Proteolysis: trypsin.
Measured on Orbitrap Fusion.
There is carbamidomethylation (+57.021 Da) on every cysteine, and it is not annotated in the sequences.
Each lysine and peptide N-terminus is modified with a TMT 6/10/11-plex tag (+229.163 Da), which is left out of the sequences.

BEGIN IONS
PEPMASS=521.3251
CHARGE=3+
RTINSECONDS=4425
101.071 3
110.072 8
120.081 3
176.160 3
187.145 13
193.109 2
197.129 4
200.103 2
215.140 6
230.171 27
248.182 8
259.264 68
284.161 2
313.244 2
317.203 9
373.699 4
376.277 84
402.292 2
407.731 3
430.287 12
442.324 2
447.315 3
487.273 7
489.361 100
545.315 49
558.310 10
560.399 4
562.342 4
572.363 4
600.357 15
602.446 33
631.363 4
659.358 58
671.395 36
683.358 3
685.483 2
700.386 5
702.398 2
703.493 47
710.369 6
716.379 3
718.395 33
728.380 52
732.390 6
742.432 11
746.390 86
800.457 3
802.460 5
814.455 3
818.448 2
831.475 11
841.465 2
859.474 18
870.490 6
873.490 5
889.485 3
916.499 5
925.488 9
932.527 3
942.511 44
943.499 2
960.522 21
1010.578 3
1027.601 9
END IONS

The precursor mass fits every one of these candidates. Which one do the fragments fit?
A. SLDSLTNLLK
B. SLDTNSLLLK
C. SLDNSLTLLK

Which one? C, SLDNSLTLLK. The b and y ion matches total 7 for A, 7 for B and 11 for C.

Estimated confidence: secure
Fragment annotation:
489.361: y2
746.390: b5
376.277: y1
659.358: b4
728.380: b5-H2O
545.315: b3
703.493: y4
942.511: b7-H2O
602.446: y3
718.395: a5
230.171: tag ion
960.522: b7
859.474: b6
187.145: int LT-CO
430.287: b2
831.475: a6
317.203: b1
215.140: int LT
631.363: a4
197.129: int LT-H2O
932.527: a7
841.465: b6-H2O
685.483: y4-H2O
402.292: a2
943.499: b7-NH3